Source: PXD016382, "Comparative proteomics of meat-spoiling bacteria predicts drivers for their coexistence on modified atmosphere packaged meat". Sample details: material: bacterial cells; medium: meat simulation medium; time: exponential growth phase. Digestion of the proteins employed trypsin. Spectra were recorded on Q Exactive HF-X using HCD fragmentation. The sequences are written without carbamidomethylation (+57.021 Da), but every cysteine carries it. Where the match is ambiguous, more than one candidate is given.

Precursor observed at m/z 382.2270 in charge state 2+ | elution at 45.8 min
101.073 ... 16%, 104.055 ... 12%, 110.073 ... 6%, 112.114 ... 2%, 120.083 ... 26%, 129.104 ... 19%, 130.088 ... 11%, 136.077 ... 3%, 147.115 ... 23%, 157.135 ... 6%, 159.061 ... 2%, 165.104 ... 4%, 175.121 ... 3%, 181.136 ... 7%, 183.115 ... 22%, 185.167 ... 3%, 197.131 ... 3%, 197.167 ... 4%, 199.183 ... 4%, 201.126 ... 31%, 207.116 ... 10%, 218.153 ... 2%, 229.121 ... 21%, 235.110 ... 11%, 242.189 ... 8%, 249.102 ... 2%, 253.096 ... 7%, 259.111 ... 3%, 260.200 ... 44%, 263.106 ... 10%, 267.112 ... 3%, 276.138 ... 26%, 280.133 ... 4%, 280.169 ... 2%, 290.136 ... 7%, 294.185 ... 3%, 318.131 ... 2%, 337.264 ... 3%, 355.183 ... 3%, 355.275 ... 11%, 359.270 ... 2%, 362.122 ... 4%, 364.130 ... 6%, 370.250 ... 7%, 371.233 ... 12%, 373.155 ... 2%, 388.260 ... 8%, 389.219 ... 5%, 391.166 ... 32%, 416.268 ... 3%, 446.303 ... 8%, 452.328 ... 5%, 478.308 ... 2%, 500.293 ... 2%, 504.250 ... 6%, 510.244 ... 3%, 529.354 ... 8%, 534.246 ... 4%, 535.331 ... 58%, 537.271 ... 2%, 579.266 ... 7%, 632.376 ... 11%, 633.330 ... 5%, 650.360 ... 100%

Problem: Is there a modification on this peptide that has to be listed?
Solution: No, nothing to report.

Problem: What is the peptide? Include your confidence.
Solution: LDFIGAK
How sure: high

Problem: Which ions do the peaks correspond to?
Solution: y6 = 650.360; y5 = 535.331; a2 = 201.126; imm(F) = 120.083; y1 = 147.115; b2 = 229.121; y1-18 = 129.104; y4-17 = 371.233; y1-17 = 130.088; internal-DF-28 = 235.110; internal-DF = 263.106; y4 = 388.260; y4-18 = 370.250; y6-17 = 633.330; y2 = 218.153